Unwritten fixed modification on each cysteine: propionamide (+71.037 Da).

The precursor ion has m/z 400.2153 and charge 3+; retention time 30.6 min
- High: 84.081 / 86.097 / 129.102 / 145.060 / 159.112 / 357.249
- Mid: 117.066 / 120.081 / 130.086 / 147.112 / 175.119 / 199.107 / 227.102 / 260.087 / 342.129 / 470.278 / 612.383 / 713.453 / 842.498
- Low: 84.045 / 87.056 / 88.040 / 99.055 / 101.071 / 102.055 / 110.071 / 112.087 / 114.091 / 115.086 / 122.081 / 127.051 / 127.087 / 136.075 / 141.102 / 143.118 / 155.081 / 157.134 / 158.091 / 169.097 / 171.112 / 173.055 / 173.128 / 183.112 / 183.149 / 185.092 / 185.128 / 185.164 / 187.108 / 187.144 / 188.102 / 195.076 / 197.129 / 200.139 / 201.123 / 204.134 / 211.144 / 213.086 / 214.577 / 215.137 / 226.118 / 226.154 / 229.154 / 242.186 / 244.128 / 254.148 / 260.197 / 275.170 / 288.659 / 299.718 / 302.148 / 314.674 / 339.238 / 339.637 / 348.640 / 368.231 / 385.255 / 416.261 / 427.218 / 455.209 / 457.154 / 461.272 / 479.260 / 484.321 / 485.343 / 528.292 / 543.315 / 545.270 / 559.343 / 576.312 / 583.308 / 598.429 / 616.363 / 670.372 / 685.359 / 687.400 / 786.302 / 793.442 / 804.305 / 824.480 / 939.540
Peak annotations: 129.102 y1-H2O, 86.097 Imm-L/I, 84.081 Imm-K-NH3, 145.060 b2, 357.249 y3, 470.278 y8++, 147.112 y1, 117.066 a2, 342.129 int(DPE), 713.453 y6, 130.086 y1-NH3, 260.087 b3, 842.498 y7, 127.051 b2-H2O, 84.045 Imm-E-H2O, 102.055 Imm-E, 485.343 y4, 598.429 y5, 339.238 y3-H2O, 455.209 int(PEDL), 88.040 Imm-D, 260.197 y2, 242.186 y2-H2O, 457.154 int(DPED), 583.308 int(PEDLK), 461.272 y8-H2O++, 824.480 y7-H2O, 299.718 y5++
Sequence: SGDPEDLKPLK (prob. 99%)
Mods: none | Formula: C52H87N13O19 | Calculated mass: 1197.6241 Da | Bond coverage: 9 of 10 | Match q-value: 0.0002 | Source protein: asparagine synthase (glutamine-hydrolyzing) (PANT1444_LOCUS16947, A0A7S0HVQ6) | Location: 329-339 | Residues the ladder does not order: S1-G2

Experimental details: Experimental condition: method: Q Exactive HF. Protease for the digest: trypsin. The experiment used HCD for fragmentation.